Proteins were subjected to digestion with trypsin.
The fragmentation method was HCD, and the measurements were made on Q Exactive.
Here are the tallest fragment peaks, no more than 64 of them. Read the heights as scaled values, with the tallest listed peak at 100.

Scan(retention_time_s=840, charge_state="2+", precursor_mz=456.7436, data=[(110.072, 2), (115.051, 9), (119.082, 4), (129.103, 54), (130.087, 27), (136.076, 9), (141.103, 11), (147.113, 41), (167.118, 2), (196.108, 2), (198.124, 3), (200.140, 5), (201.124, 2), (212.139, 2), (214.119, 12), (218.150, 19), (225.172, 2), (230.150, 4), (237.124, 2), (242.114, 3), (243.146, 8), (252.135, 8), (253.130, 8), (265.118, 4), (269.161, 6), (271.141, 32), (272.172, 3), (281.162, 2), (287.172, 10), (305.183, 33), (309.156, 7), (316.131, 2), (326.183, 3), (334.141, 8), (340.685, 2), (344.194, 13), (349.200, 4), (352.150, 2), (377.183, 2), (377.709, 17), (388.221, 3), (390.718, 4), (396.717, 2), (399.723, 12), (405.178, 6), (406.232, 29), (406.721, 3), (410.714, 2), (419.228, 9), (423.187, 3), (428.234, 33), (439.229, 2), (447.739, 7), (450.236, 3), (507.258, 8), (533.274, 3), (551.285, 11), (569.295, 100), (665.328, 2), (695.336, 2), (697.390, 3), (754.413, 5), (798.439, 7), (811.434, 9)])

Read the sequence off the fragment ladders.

With m/z 456.7436 and charge 2+, the precursor has a neutral mass of 911.473 Da.

y ladder (C-terminus first), start = water + proton (19.018):
y1 147.113: +128.095 = K
y2 218.150: +71.037 = A
y3 305.183: +87.033 = S
y4 406.232: +101.049 = T
y5 569.295: +163.063 = Y
y ion 811.434: +242.139 = perhaps E + L/I, or K + N (order unknown)
Mass difference, last y ion to MH+: 101.05 = T

b series, read from the N-terminus, starting from a proton (1.007):
b ion 344.194: +343.187 = a gap (residues unknown)
b ion 507.258: +163.064 = Y
b ion 695.336: +188.078 = perhaps G + M, or S + T (order unknown)
Gap between the last b ion and the whole peptide (MH+, less water): 199.13 = perhaps A + K (order unknown)

Partial sequence: T<gap 242.139>YTSAK.

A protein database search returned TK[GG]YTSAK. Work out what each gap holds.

K[GG] weighs 242.138, for the gap of 242.139.
Whole peptide: calculated 911.471 Da, measured 911.473.

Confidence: 0.99
Identified fragments: 147.11 [y1] | 218.15 [y2] | 305.18 [y3] | 406.23 [y4] | 569.30 [y5] | 811.43 [y6] | 344.19 [b2] | 507.26 [b3] | 695.34 [b5] | 129.10 [y1-H2O] | 130.09 [y1-NH3] | 200.14 [y2-H2O] | 201.12 [y2-NH3] | 287.17 [y3-H2O] | 388.22 [y4-H2O] | 551.29 [y5-H2O] | 326.18 [b2-H2O] | 447.74 [prec-H2O++] | 237.12 [int. YT-CO] | 265.12 [int. YT] | 334.14 [int. YTS-H2O] | 352.15 [int. YTS] | 423.19 [int. YTSA] | 136.08 [imm(Y)]